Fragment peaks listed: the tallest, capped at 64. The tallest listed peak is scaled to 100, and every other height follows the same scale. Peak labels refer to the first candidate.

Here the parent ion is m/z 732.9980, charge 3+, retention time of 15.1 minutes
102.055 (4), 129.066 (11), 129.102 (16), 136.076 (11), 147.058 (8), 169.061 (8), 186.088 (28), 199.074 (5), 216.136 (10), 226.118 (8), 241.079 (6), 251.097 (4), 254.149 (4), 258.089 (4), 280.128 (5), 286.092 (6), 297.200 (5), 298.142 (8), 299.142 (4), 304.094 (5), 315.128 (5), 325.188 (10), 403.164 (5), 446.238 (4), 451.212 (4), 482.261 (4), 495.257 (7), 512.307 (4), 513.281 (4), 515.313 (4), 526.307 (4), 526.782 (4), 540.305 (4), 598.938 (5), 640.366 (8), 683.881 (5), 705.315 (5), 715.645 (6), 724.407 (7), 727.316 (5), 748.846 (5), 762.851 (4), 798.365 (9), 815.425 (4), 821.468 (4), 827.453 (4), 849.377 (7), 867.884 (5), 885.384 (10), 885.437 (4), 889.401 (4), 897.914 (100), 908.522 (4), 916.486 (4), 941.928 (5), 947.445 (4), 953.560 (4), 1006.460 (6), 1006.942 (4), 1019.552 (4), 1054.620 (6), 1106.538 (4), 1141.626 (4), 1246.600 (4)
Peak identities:
815.425: y6
916.486: y7 +T
1246.600: y10 +SEN
762.851: y12²⁺ +DY
798.365: y13²⁺ +A
885.384: y14²⁺ +C[+71.0371]
941.928: y15²⁺ +L
1006.460: y16²⁺ +E
186.088: b2 +GQ
315.128: b3 +E
129.102: y1-H2O
169.061: b2-NH3
727.316: p-NH3³⁺
102.055: imm E
136.076: imm Y
Best match: GQELC[+71.0371]ADYSENTFTEYKK
Assignment confidence: tentative
Measured neutral mass: 2195.972 Da

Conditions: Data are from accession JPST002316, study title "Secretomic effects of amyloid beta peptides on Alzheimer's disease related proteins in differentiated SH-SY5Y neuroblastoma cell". The sample under study is from Homo sapiens. The sample: strain: SH-SY5Y; material: culture medium (secretome); treatment: none; medium: DMEM with 10% FBS; method: nanoLC ZenoTOF 7600 DDA. Digestion of the proteins employed trypsin. Fragmentation mode: HCD.